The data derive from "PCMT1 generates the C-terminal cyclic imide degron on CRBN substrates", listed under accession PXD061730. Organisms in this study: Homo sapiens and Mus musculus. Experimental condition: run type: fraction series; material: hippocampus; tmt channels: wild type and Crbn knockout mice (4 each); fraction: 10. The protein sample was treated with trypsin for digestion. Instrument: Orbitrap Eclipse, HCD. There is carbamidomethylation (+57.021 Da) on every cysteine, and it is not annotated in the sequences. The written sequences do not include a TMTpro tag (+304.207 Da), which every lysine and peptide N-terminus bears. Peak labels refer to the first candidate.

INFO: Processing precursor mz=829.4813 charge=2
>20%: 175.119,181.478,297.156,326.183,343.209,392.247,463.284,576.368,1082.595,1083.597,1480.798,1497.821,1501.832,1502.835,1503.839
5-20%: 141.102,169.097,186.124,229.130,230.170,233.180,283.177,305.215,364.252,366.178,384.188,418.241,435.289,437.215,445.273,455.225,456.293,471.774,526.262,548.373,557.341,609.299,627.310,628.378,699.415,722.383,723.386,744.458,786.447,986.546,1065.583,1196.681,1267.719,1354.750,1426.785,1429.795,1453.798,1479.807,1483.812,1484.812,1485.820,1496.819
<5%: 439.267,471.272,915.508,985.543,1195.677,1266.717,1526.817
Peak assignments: 175.119 y1 +R; 343.209 y3 +PA; 456.293 y4 +L; 557.341 y5 +T; 628.378 y6 +A; 699.415 y7 +A; 786.447 y8 +S; 985.543 y10 +AQ; 1082.595 y11 +P; 1195.677 y12 +L; 1266.717 y13 +A; 392.247 b1 +S; 463.284 b2 +A; 576.368 b3 +L; 744.458 b5 +PA; 229.130 y2-NH3; 326.183 y3-NH3; 439.267 y4-NH3; 445.273 b2-H2O; 364.252 a1; 435.289 a2; 548.373 a3; 141.102 PA-CO internal; 169.097 PA internal; 297.156 PAQ internal; 384.188 PAQS internal; 455.225 PAQSA internal; 526.262 PAQSAA internal; 305.215 whole tag
Leading candidate: SALPAQSAATLPAR - 0.99
Modified residues: only the fixed ones
Chemical formula: C66[13C]7H125N19[15N]2O22
Calculated mass: 1656.9484 Da
Matched intensity: 44%
Bonds covered: 12 of 13
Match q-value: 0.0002
Protein's organism: Mus musculus